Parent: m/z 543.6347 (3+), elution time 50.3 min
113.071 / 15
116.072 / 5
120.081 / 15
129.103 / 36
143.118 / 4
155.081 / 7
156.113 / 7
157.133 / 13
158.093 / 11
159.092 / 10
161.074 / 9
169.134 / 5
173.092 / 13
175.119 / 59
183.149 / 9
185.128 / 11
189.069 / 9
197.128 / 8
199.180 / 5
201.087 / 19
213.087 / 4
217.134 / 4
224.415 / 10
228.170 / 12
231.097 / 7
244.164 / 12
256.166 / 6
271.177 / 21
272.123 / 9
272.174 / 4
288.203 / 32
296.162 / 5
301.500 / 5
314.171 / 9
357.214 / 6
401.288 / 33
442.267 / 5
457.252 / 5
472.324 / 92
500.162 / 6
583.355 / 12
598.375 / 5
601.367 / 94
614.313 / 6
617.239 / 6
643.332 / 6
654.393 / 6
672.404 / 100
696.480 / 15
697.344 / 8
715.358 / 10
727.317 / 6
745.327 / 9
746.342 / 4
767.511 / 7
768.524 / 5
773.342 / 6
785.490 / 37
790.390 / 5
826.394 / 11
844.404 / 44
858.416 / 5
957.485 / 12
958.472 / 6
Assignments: y1 +R = 175.119, y2 +L = 288.203, y3 +I = 401.288, y4 +A = 472.324, y5 +E = 601.367, y6 +A = 672.404, y7 +L = 785.490, b2 +VK = 228.170, b4 +VD = 442.267, b6 +GD = 614.313, b7 +T = 715.358, b8 +E = 844.404, b9 +L = 957.485, y1-NH3 = 158.093, y2-NH3 = 271.177, y5-H2O = 583.355, y6-H2O = 654.393, b7-H2O = 697.344, b8-H2O = 826.394, internal LA-CO = 157.133, internal AE-CO = 173.092, internal LA = 185.128, internal AE = 201.087, internal TE-H2O = 213.087, internal TE = 231.097, internal VDG = 272.123, internal ELA-H2O = 296.162, internal ELA = 314.171
Peptide call: VKVDGDTELAEAILR
Match confidence: 0.98
Modified residues: none | Molecular formula: C70H121N19O25 | Intensity explained: 71% | Bond coverage: 11 of 14 | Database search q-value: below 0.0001 | Order not fixed by the main ion series: V1-K2, V3-D4, G5-D6

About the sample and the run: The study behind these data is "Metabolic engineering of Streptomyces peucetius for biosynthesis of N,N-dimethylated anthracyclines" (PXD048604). Taxon: Streptomyces peucetius subsp. caesius. The digest was prepared with trypsin. Precursors were fragmented using HCD; instrument: Q Exactive HF.